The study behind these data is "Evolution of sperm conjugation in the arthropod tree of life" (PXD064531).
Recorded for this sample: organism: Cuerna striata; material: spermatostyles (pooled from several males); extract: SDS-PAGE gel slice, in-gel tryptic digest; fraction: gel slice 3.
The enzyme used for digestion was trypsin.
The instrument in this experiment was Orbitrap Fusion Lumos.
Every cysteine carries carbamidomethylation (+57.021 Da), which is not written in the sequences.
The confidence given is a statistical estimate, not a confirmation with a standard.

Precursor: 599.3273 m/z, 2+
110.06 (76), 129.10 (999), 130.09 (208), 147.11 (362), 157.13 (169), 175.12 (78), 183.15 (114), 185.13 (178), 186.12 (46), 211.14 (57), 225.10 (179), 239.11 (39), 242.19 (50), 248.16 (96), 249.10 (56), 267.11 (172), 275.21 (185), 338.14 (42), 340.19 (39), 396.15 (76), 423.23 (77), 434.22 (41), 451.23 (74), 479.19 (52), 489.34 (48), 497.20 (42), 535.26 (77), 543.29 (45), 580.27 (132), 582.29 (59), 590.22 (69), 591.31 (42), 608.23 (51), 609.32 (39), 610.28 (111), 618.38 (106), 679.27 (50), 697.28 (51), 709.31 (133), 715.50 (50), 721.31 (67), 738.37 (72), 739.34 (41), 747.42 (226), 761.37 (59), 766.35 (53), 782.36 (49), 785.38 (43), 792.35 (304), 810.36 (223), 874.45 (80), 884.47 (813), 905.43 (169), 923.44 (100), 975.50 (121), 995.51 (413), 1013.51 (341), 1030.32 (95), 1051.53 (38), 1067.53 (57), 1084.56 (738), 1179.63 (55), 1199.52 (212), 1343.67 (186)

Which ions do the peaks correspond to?
129.10 [y1-18]; 884.47 [y7]; 1084.56 [y9]; 995.51 [y8-18]; 147.11 [y1]; 1013.51 [y8]; 792.35 [b7-18]; 747.42 [y6]; 810.36 [b7]; 130.09 [y1-17]; 275.21 [y2]; 185.13 [b2]; 267.11 [int EH]; 905.43 [b8-18]; 157.13 [a2]; 709.31 [b6]; 580.27 [b5]; 618.38 [y5]; 923.44 [b8]; 423.23 [a4]; 396.15 [int EHE]; 451.23 [b4]; 1067.53 [y9-17]; 249.10 [int EH-18]; 242.19 [int LK]; 782.36 [a7]; 489.34 [y4]; 497.20 [int HEET]; 338.14 [int AEH]; 434.22 [y7-17^2]; 239.11 [int EH-28]; 1051.53 [b9]

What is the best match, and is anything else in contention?
IAEHEETLKK (confidence 99%)

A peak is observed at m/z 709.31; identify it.
m/z 709.31: b6, the first 6 residues (IAEHEE), charge 1+.

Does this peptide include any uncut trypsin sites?
Yes, 1: after K9.